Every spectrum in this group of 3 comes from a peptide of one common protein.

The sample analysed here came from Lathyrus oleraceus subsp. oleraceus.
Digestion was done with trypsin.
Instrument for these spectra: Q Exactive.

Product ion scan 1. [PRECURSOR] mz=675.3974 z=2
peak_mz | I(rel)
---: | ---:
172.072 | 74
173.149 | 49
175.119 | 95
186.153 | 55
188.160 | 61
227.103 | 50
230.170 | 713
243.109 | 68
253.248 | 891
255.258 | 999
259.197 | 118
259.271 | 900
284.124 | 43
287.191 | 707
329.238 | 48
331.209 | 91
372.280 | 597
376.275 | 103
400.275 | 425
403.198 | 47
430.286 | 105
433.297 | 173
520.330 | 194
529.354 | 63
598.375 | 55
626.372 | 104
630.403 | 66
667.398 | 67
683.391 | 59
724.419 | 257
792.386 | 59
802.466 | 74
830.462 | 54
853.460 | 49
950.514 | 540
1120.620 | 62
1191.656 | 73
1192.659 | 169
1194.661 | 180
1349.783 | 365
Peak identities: y1 at 376.275; y2 at 433.297; y3 at 520.330; y4 at 667.398; y5 at 724.419; y6 at 853.460; y7 at 950.514; b1 at 287.191; b2 at 400.275; b4 at 626.372; b5 at 683.391; b6 at 830.462; a1 at 259.197; a2 at 372.280; a4 at 598.375; a6 at 802.466; precursor at 1349.783; int PEG at 284.124; intact tag at 230.170
Suggested sequence: [TMT6plex]-GLPEGFSGK[TMT6plex]
Probability correct: 99%

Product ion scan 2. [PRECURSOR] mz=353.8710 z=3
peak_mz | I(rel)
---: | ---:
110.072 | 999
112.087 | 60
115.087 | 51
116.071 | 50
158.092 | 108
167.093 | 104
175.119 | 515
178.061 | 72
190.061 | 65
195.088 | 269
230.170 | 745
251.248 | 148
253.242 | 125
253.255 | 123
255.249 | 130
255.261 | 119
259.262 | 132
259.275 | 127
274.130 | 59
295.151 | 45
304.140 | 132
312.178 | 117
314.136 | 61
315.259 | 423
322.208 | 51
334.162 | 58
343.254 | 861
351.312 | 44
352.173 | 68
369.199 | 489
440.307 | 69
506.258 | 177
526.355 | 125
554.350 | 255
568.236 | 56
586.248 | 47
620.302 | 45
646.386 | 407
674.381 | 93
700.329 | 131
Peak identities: y1 at 175.119; y2 at 312.178; y3 at 369.199; y4 at 506.258; y5 at 620.302; b1 at 343.254; b2 at 440.307; b3 at 554.350; y1-NH3 at 158.092; y2-NH3 at 295.151; y3-NH3 at 352.173; y6-NH3 at 700.329; b4-NH3 at 674.381; a1 at 315.259; a3 at 526.355; int HG-CO at 167.093; int HG at 195.088; immonium H at 110.072; immonium R-NH3 at 112.087; intact tag at 230.170
Suggested sequence: [TMT6plex]-LPNHGHR
Probability correct: 99%

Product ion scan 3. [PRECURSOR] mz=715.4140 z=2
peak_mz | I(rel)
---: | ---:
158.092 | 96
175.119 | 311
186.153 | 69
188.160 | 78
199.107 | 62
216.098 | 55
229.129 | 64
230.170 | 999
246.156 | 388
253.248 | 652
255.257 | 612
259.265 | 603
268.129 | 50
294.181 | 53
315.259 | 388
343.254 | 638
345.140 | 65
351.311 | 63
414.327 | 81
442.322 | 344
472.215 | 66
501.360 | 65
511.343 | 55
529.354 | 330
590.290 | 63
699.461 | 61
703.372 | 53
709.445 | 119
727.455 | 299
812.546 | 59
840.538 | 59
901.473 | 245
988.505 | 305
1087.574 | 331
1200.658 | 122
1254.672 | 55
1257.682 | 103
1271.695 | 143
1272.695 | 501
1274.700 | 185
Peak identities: y1 at 175.119; y2 at 246.156; y5 at 590.290; y6 at 703.372; y8 at 901.473; y9 at 988.505; y10 at 1087.574; b1 at 343.254; b2 at 442.322; b3 at 529.354; b5 at 727.455; b6 at 840.538; y1-NH3 at 158.092; y2-NH3 at 229.129; y4-NH3 at 472.215; b3-H2O at 511.343; b5-H2O at 709.445; a1 at 315.259; a2 at 414.327; a3 at 501.360; a5 at 699.461; a6 at 812.546; int PT at 199.107; int TN at 216.098; int TNE at 345.140; intact tag at 230.170
Suggested sequence: [TMT6plex]-LVSPTITNEAR
Probability correct: 99%

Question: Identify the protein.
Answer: Uncharacterized protein (KIW84_076665, A0A9D5A3S9, Pisum sativum).

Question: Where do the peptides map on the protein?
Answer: LVSPTITNEAR (11-21), GLPEGFSGK (86-94), LPNHGHR (122-128).

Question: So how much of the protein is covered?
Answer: Covered: 27 of 169 residues = 16%.